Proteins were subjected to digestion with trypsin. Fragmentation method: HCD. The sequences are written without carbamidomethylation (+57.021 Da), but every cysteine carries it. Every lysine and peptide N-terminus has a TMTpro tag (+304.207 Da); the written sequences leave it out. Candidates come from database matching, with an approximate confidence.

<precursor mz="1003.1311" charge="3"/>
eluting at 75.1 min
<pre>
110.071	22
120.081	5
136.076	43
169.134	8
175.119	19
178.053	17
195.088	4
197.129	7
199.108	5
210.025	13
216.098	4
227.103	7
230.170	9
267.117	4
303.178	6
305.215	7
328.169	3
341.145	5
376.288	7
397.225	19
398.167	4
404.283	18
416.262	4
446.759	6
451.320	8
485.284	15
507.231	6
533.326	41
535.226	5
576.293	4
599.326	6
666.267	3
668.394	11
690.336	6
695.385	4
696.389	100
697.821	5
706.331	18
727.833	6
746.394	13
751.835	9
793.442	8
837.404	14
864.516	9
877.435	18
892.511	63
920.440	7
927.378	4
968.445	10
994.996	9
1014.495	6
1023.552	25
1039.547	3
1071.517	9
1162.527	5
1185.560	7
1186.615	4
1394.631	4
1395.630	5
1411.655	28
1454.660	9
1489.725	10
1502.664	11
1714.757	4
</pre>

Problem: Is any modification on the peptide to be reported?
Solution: Yes, the peptide has oxidation on M6.

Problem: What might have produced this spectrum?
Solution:
- VEYPVM(ox)YSTDPENGHMFNCIQR, 99%

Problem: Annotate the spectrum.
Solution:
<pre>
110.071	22 immonium H
120.081	5 immonium F
136.076	43 immonium Y
169.134	8 int(PV-28)
175.119	19 y1
178.053	17 ?
195.088	4 int(GH)
197.129	7 int(PV)
199.108	5 int(PE-28)
210.025	13 ?
216.098	4 ?
227.103	7 int(PE)
230.170	9 ?
267.117	4 ?
303.178	6 y2
305.215	7 tag ion
328.169	3 ?
341.145	5 int(PEN)
376.288	7 a1
397.225	19 ?
398.167	4 int(PENG)
404.283	18 b1
416.262	4 y3
446.759	6 ?
451.320	8 ?
485.284	15 ?
507.231	6 int(YPVM(ox))
533.326	41 b2
535.226	5 int(PENGH)
576.293	4 y4
599.326	6 ?
666.267	3 int(PENGHM)
668.394	11 a3
690.336	6 y5
695.385	4 ?
696.389	100 b3
697.821	5 ?
706.331	18 ?
727.833	6 ?
746.394	13 ?
751.835	9 y12^2
793.442	8 b4
837.404	14 y6
864.516	9 a5
877.435	18 ?
892.511	63 b5
920.440	7 ?
927.378	4 ?
968.445	10 y7
994.996	9 ?
1014.495	6 ?
1023.552	25 ?
1039.547	3 b6
1071.517	9 ?
1162.527	5 y9
1185.560	7 ?
1186.615	4 ?
1394.631	4 ?
1395.630	5 ?
1411.655	28 ?
1454.660	9 ?
1489.725	10 ?
1502.664	11 y12
1714.757	4 ?
</pre>